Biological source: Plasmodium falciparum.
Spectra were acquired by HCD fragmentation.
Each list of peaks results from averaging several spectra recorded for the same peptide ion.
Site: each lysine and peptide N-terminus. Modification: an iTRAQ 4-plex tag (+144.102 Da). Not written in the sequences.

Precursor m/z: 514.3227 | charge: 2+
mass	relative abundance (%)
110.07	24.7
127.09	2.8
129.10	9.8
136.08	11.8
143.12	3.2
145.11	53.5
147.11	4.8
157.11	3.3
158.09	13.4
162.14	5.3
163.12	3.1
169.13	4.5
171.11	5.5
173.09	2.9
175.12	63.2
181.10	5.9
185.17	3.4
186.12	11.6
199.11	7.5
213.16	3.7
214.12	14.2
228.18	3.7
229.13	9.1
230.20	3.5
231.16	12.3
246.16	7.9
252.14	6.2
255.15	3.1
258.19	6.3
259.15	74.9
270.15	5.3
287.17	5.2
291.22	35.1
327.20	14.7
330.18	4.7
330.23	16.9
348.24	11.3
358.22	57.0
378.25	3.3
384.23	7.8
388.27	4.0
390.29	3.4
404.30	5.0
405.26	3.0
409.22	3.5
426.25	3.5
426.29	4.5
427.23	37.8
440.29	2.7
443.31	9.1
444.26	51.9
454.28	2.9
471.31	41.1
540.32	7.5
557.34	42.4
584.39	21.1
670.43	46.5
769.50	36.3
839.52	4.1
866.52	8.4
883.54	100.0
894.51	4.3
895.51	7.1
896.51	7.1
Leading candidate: NVILPTAR (99%)
Explained intensity: 68%
Peak annotations: 145.11 is tag ion, 157.11 is y1-H2O, 158.09 is y1-NH3, 171.11 is int(PT-CO), 173.09 is int(TA), 175.12 is y1, 181.10 is int(PT-H2O), 185.17 is int(VI-CO), 199.11 is int(PT), 213.16 is int(VI), 214.12 is y4-NH3^2, 229.13 is y2-NH3, 231.16 is a1, 246.16 is y2, 252.14 is int(PTA-H2O), 259.15 is b1, 270.15 is int(PTA), 327.20 is y6-NH3^2, 330.18 is y3-NH3, 330.23 is a2, 358.22 is b2, 426.25 is y4-H2O, 427.23 is y4-NH3, 443.31 is a3, 444.26 is y4, 454.28 is b3-NH3, 471.31 is b3, 540.32 is y5-NH3, 557.34 is y5, 584.39 is b4, 670.43 is y6, 769.50 is y7